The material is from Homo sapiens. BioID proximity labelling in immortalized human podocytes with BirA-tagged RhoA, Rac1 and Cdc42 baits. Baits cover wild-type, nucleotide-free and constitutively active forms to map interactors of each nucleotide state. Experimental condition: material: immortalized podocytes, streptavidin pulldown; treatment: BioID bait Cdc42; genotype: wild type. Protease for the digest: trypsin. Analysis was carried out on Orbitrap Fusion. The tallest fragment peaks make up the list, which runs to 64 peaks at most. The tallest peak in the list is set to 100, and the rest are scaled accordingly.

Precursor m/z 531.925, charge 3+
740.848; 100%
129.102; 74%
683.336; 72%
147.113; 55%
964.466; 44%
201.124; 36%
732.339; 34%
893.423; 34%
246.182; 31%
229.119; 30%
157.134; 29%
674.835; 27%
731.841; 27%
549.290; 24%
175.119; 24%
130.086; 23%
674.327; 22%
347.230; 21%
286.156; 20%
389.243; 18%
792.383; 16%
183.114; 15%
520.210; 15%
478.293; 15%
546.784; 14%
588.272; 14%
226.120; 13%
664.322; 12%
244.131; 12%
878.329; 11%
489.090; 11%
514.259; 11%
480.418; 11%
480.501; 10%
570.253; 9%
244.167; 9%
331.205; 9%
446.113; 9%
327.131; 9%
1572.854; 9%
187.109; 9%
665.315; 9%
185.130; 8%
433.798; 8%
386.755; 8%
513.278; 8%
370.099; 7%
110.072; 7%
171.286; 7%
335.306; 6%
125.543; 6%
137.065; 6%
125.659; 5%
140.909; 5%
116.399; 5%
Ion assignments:
m/z 129.102: y1-H2O
m/z 130.086: y1-NH3
m/z 147.113: y1
m/z 201.124: a2
m/z 229.119: b2
m/z 244.131: internal DK
m/z 246.182: y2
m/z 347.230: y3
m/z 546.784: y10++
m/z 549.290: y5
m/z 664.322: y6
m/z 674.327: y13-H2O++
m/z 683.336: y13++
m/z 731.841: y14-H2O++
m/z 732.339: y14-NH3++
m/z 740.848: y14++
m/z 792.383: y7
m/z 893.423: y8
m/z 964.466: y9
Likeliest peptide: IDGTDKATQDSDTVK (confidence 0.99)
Chemical formula: C64H108N18O29
Calculated monoisotopic mass: 1592.7530 Da
Backbone bonds with an ion: 11 of 14
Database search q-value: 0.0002
Protein: Torsin-1A-interacting protein 1 (TOR1AIP1, Q5JTV8)
Neutral mass: 1592.753 Da